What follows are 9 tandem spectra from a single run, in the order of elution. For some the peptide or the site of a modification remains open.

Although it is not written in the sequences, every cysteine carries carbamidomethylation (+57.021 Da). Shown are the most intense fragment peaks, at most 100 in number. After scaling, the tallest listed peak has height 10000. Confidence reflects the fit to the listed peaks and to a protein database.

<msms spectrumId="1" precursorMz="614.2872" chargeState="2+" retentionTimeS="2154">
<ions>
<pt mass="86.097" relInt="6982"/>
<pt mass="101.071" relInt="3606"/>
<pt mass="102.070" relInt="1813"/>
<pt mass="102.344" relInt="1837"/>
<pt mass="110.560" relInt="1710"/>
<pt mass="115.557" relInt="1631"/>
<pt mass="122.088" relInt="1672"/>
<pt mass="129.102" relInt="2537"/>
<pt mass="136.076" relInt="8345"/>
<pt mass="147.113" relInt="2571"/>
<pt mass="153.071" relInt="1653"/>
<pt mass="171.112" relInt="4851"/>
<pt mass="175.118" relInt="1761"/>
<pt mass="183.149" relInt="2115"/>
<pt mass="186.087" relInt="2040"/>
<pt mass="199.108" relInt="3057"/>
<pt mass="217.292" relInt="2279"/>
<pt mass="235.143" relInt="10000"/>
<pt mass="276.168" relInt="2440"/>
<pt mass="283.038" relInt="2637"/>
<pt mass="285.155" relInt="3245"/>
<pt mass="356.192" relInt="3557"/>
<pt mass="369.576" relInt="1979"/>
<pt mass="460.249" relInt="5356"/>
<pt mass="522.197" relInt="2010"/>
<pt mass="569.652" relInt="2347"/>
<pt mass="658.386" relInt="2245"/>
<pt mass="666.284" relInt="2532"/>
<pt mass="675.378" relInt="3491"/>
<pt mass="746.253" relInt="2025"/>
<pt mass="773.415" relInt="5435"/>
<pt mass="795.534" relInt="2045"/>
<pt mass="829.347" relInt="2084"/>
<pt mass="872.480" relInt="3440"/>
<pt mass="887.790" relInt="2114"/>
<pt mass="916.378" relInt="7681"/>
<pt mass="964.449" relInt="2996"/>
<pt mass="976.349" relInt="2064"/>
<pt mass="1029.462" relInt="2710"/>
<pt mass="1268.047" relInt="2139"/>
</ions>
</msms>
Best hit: TPLSYTCETR
ID confidence: secure
Peak labels:
175.118  y1+
276.168  y2+
666.284  y5+
829.347  y6+
916.378  y7+
1029.462  y8+
199.108  b2+
171.112  a2+
86.097  L/I immonium
136.076  Y immonium

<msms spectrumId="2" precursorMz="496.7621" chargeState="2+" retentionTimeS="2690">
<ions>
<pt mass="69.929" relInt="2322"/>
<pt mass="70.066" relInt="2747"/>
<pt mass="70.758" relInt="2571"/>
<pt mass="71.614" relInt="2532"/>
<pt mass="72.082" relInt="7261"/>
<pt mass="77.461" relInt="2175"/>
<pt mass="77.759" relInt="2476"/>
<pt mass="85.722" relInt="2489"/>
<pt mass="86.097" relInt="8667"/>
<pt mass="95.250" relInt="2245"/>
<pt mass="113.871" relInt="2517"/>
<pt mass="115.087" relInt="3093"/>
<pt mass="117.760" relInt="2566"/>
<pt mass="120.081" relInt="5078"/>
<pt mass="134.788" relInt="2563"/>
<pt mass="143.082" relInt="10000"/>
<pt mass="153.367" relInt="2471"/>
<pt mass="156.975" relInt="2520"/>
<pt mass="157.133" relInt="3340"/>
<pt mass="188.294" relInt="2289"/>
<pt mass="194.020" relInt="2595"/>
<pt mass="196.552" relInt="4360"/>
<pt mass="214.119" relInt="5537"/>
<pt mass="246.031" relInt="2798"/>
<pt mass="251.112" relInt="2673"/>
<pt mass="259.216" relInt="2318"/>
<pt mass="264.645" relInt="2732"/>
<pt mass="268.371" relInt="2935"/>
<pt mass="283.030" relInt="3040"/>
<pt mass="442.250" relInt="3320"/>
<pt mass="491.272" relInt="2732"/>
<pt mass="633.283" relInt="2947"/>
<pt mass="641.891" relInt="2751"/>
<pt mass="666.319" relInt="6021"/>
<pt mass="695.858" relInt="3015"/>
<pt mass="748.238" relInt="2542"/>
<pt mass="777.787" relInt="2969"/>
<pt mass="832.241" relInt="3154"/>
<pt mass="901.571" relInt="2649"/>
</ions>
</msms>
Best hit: AAALGSEFAR
ID confidence: probable
Peak labels:
666.319  y6+
143.082  b2+
214.119  b3+
115.087  a2+
86.097  L/I immonium
120.081  F immonium

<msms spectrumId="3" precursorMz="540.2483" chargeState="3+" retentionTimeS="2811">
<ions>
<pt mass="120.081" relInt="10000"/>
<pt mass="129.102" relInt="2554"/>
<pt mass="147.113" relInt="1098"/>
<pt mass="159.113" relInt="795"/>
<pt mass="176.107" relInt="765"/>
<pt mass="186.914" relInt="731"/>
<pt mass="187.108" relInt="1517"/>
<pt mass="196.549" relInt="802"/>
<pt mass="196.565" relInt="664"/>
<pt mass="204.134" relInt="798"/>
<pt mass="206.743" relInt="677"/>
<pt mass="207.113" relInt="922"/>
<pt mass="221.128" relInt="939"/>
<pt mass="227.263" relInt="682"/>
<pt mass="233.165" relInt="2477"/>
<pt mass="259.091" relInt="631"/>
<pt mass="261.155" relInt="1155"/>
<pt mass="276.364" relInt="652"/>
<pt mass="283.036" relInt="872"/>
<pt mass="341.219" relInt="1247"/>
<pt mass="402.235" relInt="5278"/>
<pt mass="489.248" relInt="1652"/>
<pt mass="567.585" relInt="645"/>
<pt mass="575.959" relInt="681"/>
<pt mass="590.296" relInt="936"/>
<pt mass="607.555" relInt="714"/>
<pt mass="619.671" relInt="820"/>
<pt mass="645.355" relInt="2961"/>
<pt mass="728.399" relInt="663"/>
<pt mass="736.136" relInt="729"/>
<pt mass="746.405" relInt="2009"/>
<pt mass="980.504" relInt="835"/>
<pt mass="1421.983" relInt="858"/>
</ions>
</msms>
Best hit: LFEGENAHMTPMNK
ID confidence: probable
Peak labels:
147.113  y1+
489.248  y4+
590.296  y5+
261.155  b2+
129.102  y1-H2O+
233.165  a2+
120.081  F immonium
Probably mixed in: VSFTGSVPTGK, 2+, precursor 540.29. Ions: b2+ 187.108, y2+ 204.134, y4+ 402.235, y7+ 645.355, y8+ 746.405, y10+ 980.504

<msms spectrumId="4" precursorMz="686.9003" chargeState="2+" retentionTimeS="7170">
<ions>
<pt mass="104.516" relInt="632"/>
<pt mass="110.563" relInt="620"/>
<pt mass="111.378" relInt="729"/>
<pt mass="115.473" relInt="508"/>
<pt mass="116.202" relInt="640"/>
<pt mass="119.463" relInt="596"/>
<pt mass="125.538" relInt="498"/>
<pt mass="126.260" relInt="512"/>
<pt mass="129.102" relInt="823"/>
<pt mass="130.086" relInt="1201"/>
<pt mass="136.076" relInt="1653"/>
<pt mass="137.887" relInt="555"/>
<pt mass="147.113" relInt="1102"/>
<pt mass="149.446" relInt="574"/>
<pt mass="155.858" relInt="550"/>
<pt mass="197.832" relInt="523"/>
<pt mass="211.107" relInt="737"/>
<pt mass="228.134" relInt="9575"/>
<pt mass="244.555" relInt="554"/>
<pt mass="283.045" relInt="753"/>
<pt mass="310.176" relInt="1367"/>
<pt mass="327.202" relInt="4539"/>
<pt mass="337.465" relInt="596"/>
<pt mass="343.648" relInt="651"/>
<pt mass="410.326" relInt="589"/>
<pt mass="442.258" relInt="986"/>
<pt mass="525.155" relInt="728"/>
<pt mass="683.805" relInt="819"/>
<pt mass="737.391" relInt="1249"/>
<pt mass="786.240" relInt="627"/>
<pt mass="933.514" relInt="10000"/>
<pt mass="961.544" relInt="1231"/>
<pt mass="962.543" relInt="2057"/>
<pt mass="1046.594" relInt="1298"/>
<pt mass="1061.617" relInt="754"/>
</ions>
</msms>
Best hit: LNVLPVSFSQLR
ID confidence: probable
Peak labels:
737.391  y6+
933.514  y8+
1046.594  y9+
228.134  b2+
327.202  b3+
211.107  b2-NH3+
310.176  b3-NH3+

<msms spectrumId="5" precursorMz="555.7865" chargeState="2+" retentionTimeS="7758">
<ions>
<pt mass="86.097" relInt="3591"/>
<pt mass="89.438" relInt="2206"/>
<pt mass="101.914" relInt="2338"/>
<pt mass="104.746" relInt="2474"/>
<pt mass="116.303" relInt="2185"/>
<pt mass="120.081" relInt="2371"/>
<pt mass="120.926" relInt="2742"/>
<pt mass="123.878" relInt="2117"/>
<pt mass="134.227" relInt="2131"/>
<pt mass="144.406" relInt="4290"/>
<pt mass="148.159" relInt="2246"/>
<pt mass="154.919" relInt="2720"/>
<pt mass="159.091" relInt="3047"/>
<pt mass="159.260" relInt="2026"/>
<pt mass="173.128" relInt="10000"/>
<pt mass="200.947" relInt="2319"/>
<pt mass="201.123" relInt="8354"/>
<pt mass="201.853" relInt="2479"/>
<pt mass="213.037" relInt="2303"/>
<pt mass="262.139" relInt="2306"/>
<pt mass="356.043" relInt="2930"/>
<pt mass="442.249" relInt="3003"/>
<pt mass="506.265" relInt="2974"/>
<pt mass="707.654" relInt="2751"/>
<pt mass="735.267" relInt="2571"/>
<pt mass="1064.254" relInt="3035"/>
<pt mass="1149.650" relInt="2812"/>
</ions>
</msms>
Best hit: SLAFWLMDK
ID confidence: probable
Peak labels:
262.139  y2+
506.265  y4+
201.123  b2+
173.128  a2+
86.097  L/I immonium
120.081  F immonium
159.091  W immonium

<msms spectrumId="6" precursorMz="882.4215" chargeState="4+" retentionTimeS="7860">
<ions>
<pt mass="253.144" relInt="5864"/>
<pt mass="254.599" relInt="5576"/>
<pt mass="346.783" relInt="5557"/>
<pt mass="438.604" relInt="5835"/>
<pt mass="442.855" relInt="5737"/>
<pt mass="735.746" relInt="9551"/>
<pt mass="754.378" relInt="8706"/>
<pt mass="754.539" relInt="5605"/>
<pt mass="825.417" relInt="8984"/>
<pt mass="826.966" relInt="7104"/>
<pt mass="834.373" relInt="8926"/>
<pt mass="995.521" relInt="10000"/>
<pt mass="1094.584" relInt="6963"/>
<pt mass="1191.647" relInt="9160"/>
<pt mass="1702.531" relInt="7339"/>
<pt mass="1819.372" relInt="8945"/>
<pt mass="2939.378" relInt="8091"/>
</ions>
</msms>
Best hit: ESGYFHIQATKPDTAGCGVNDSPVGLAAYIMEK
ID confidence: uncertain
Peak labels:
754.378  y6+
825.417  y7+
995.521  y9+
1094.584  y10+
1191.647  y11+
834.373  b7+

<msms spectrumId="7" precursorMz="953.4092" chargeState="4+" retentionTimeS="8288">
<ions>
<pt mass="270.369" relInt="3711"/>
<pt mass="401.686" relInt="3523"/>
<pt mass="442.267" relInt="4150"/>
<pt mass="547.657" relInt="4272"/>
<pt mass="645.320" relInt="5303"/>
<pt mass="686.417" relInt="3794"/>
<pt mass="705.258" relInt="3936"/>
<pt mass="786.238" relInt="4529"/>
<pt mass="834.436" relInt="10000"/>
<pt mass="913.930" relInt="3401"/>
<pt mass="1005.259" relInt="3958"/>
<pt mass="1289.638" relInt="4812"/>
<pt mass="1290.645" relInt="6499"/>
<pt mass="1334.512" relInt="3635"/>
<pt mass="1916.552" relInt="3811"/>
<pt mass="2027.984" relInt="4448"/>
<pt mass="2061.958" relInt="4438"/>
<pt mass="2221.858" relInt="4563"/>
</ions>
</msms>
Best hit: DGPMCMFDNQGGAPNYYPNSFSAPETQPQFVESK
ID confidence: uncertain
Peak labels:
834.436  y7+
1289.638  y11+
645.320  y11++
1290.645  y11+ 13C

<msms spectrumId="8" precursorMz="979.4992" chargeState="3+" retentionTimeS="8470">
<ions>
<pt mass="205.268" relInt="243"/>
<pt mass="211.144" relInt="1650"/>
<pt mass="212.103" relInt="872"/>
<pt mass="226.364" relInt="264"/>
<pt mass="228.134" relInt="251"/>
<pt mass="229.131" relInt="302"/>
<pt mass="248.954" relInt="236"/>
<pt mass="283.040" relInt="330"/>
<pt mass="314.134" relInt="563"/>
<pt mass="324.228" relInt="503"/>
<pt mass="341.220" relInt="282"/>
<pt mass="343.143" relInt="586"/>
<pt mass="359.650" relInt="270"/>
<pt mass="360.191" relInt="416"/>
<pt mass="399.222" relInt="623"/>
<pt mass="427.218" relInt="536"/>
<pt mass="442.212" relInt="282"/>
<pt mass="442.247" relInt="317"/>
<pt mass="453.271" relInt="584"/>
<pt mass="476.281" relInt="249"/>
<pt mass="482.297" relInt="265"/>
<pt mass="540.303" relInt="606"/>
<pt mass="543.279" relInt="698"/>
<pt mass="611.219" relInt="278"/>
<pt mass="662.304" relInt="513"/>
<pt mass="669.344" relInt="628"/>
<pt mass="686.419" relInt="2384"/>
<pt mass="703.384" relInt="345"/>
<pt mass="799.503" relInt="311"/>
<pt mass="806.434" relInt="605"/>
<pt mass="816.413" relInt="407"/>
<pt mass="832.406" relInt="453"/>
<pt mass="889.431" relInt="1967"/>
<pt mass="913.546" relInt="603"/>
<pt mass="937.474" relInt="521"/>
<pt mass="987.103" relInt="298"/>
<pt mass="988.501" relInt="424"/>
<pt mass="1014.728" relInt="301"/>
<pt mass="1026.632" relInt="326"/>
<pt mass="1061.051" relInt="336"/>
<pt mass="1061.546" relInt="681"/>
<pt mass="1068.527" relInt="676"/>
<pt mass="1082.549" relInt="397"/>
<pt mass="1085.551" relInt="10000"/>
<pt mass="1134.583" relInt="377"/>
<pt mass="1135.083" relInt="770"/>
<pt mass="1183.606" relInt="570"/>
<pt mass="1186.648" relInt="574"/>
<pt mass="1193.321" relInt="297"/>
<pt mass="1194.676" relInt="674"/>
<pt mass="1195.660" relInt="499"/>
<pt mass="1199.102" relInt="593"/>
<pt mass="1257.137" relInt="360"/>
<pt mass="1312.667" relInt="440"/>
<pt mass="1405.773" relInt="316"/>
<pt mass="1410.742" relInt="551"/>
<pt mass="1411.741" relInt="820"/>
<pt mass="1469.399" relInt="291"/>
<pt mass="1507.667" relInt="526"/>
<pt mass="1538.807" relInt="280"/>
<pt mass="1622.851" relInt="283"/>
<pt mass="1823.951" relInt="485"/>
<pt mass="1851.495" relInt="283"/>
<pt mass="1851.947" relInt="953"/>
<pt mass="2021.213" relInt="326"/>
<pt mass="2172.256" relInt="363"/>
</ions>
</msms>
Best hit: TDPILEFPRPLMPNMVPVGGINCNVR
ID confidence: probable
Peak labels:
662.304  y5+
832.406  y7+
889.431  y8+
988.501  y9+
1085.551  y10+
543.279  y10++
1061.051  y19++
1134.583  y20++
1199.102  y21++
314.134  b3+
427.218  b4+
540.303  b5+
669.344  b6+
816.413  b7+
1410.742  b12+
1851.947  b16+
1068.527  y10-NH3+
399.222  a4+
1823.951  a16+
211.144  PI internal
212.103  PN internal
228.134  IN internal
324.228  PIL internal
343.143  MPN internal
442.212  PNMV internal
453.271  PILE internal
1061.546  y19++ 13C
1135.083  y20++ 13C
1411.741  b12+ 13C
Probably mixed in: VSGWGNTM(ox)SSVSGDQLQCLNIPILSTR, 3+, precursor 979.48. Ions: y4+ 476.281, y6+ 686.419, y7+ 799.503, y8+ 913.546, y9+ 1026.632

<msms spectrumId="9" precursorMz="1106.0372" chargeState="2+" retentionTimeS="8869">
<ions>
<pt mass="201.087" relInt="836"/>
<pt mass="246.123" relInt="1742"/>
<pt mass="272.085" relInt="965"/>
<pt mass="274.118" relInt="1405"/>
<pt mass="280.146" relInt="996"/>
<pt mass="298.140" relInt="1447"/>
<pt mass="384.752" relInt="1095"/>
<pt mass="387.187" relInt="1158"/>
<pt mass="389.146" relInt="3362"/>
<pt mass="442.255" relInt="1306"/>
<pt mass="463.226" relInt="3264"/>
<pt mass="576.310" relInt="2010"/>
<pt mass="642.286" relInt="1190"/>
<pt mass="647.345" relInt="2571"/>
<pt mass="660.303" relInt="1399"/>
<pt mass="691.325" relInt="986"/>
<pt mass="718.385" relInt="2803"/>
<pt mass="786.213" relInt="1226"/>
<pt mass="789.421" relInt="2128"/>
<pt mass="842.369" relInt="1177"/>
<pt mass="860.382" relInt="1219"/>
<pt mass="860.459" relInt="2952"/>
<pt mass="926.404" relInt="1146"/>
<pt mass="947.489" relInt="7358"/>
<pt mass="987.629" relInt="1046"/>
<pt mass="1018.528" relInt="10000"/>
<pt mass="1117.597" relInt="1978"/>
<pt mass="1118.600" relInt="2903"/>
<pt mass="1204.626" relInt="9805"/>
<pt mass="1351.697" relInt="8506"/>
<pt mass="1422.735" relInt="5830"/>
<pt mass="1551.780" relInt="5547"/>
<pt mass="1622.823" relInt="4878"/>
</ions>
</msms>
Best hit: SWDSLAEAFSVASAAAALSSNR
ID confidence: secure
Peak labels:
463.226  y4+
576.310  y5+
647.345  y6+
718.385  y7+
789.421  y8+
860.459  y9+
947.489  y10+
1018.528  y11+
1117.597  y12+
1204.626  y13+
1351.697  y14+
1422.735  y15+
1551.780  y16+
1622.823  y17+
274.118  b2+
389.146  b3+
660.303  b6+
860.382  b8+
642.286  b6-H2O+
842.369  b8-H2O+
246.123  a2+
201.087  AE internal
387.187  DSLA internal

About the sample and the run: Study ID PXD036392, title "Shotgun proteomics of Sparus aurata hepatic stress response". Organism: Sparus aurata. Recorded for this sample: material: liver; trial: hypoxia; time: 48 h. Digestion protease: trypsin. Instrument: Q Exactive.